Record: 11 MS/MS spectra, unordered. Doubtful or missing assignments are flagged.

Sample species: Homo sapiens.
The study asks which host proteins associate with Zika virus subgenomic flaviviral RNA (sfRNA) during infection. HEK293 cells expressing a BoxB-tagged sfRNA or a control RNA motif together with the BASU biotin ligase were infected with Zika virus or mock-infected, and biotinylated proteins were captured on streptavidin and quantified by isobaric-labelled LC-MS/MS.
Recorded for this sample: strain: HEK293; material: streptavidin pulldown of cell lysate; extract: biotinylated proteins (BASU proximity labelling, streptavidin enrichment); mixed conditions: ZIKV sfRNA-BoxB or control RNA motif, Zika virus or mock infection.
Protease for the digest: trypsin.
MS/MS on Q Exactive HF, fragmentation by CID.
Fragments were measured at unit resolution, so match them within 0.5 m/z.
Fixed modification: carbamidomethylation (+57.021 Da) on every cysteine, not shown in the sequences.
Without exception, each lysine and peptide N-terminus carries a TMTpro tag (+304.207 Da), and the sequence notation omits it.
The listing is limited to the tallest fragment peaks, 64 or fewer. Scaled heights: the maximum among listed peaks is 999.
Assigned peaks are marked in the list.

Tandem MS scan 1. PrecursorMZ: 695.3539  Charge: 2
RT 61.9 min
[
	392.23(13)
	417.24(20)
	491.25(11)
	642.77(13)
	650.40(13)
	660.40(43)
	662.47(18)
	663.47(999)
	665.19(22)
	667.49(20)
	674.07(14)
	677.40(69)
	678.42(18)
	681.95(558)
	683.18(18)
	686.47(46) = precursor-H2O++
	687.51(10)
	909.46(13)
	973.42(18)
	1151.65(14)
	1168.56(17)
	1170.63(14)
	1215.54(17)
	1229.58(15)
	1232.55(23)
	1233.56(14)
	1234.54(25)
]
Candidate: QYTM(+15.99)ELER, low

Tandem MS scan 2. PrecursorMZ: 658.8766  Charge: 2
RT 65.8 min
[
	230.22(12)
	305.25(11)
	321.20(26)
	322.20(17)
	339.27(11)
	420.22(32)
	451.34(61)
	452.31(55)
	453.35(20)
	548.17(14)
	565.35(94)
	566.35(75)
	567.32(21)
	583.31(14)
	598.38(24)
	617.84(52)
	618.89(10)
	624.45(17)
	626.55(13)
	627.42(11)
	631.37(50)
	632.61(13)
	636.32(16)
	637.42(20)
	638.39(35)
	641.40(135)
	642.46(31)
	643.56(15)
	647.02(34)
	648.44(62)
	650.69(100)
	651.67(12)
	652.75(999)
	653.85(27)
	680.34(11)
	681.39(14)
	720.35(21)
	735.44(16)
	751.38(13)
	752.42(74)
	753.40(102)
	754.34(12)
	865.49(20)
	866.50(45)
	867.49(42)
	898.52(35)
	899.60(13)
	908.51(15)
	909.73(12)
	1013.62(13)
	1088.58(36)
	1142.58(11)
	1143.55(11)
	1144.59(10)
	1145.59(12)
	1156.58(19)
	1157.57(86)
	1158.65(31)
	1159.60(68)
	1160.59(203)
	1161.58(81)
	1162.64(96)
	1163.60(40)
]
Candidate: unidentified

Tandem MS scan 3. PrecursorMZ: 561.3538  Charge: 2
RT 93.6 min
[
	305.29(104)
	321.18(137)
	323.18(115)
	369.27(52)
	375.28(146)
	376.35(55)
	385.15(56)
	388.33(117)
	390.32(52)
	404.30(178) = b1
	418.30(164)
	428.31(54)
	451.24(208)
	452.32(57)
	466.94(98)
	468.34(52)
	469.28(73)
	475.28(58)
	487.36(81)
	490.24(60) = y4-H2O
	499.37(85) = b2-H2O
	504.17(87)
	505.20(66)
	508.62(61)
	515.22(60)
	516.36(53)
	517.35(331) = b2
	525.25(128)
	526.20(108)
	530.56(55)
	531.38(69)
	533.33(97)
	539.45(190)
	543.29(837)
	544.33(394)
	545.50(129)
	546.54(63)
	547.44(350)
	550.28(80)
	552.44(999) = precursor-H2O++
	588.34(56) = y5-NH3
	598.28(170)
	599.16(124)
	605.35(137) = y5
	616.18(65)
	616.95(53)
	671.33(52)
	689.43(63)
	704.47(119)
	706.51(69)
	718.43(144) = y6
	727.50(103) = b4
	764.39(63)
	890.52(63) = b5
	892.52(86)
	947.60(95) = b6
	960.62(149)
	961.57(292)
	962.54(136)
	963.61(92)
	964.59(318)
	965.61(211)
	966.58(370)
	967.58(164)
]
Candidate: VIPLYGR, high
Formula: C47[13C]7H89N11[15N]2O12 | Theoretical neutral mass: 1120.6929 Da

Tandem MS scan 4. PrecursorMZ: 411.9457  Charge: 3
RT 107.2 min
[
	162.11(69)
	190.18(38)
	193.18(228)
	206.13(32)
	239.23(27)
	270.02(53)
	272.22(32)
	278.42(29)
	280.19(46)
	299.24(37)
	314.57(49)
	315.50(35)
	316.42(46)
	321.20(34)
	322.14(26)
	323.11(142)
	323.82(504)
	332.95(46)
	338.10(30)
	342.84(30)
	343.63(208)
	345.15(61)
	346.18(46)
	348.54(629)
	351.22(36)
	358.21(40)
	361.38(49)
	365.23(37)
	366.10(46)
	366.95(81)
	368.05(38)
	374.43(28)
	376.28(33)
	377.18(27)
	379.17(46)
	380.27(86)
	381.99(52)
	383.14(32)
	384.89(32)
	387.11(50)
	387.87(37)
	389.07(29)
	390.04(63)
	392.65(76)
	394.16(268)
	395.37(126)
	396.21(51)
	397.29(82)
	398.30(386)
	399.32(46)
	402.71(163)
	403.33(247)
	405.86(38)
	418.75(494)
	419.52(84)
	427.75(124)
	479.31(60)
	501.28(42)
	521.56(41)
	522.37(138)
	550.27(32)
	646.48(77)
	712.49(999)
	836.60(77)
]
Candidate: unidentified

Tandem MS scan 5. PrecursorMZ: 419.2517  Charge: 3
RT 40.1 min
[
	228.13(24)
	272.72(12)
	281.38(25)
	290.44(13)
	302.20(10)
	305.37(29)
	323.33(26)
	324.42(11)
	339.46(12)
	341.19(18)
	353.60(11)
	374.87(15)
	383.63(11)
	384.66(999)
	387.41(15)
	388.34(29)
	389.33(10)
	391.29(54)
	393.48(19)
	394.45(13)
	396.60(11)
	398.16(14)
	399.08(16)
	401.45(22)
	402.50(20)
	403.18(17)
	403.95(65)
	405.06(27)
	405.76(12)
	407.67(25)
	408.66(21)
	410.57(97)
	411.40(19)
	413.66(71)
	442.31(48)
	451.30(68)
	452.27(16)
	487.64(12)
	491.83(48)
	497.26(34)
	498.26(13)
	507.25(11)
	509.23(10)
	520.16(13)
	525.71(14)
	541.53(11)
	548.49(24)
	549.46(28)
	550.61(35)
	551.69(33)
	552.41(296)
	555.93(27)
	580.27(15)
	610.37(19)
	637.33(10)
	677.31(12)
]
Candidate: unassigned

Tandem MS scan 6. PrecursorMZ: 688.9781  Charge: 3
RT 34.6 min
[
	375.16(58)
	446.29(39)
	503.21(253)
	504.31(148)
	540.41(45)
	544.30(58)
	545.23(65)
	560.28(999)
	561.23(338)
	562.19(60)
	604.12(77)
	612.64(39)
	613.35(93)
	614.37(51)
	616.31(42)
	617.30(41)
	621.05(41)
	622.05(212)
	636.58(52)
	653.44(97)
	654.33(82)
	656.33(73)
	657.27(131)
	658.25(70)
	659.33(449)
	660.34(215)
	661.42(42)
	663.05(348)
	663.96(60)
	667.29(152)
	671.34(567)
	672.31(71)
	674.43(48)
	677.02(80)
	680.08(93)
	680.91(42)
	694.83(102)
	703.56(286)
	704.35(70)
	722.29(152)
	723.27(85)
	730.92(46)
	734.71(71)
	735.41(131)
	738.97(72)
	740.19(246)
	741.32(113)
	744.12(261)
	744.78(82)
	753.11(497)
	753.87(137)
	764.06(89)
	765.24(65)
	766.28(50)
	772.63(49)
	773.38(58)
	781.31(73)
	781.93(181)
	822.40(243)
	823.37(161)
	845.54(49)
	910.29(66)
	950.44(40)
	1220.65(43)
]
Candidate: no confident match

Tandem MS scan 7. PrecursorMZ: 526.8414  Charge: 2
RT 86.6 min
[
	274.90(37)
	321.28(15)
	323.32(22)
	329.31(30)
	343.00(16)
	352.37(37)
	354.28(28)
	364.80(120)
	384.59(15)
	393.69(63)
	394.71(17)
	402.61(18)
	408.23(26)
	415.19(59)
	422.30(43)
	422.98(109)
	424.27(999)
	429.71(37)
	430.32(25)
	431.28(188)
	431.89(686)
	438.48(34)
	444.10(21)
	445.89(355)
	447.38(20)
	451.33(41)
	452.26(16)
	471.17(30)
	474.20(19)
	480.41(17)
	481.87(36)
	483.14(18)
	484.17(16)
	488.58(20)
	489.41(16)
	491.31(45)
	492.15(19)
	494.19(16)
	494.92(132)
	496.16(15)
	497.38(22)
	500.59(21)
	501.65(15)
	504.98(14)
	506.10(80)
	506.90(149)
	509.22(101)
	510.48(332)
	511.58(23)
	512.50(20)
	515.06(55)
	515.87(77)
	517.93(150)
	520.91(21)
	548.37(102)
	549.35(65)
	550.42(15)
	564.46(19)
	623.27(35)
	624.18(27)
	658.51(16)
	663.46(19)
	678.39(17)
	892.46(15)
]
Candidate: no confident match

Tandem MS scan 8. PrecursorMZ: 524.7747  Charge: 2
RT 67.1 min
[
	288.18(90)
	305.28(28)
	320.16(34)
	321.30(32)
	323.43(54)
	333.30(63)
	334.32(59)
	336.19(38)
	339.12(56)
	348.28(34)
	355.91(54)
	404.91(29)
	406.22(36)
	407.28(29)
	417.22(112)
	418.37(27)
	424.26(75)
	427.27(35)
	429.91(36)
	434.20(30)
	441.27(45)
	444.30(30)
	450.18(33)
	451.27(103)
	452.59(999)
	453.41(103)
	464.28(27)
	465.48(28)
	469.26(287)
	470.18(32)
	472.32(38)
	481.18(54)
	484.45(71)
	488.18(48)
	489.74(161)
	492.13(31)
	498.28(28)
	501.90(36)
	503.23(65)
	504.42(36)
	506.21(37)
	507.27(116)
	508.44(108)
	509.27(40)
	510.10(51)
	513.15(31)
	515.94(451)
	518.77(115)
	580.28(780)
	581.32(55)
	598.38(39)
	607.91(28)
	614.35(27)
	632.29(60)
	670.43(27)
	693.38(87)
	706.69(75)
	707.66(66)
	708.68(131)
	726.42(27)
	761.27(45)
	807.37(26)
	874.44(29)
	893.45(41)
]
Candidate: not identified

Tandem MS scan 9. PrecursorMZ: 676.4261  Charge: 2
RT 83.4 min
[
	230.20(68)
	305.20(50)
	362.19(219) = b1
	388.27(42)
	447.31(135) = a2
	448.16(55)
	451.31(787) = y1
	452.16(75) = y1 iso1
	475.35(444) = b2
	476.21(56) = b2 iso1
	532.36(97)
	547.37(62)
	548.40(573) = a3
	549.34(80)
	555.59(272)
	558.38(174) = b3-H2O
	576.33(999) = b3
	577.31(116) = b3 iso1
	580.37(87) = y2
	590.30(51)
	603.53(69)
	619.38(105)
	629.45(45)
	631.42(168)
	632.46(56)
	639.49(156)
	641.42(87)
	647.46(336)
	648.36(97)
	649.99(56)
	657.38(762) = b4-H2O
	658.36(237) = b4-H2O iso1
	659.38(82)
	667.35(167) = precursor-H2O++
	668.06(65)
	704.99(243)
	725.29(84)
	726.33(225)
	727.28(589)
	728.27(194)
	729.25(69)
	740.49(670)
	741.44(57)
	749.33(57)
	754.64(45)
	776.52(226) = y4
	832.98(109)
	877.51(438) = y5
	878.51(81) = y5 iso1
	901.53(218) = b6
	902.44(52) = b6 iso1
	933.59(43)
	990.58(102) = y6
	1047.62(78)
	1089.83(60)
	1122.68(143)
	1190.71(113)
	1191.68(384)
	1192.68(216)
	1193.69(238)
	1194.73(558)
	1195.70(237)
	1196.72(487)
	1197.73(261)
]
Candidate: GITVPEK, low

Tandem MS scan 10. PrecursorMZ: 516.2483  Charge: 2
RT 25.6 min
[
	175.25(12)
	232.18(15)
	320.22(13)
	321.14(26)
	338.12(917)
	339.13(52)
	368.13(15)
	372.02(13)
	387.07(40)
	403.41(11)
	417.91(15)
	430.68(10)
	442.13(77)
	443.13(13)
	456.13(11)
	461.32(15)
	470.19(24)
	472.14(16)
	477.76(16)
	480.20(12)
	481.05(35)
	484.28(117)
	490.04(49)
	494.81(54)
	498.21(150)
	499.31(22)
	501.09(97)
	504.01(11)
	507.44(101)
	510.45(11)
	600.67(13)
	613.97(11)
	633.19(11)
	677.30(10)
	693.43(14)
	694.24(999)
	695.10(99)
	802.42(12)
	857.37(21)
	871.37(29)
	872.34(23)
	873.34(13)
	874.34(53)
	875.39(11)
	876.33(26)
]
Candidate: not identified

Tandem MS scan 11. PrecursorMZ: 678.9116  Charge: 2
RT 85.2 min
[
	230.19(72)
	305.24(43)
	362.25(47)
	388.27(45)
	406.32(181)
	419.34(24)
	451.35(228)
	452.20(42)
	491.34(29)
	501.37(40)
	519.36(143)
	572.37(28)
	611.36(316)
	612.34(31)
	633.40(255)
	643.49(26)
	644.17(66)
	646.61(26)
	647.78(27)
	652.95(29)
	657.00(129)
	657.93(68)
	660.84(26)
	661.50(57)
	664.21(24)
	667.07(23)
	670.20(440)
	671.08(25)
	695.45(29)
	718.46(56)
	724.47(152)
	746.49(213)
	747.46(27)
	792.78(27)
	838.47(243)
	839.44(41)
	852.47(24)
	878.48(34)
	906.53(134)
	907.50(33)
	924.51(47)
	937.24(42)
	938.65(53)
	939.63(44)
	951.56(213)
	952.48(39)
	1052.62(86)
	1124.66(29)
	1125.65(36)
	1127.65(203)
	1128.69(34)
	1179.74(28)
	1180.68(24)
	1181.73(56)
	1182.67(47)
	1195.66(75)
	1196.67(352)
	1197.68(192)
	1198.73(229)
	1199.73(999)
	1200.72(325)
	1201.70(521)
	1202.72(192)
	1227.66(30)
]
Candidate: none found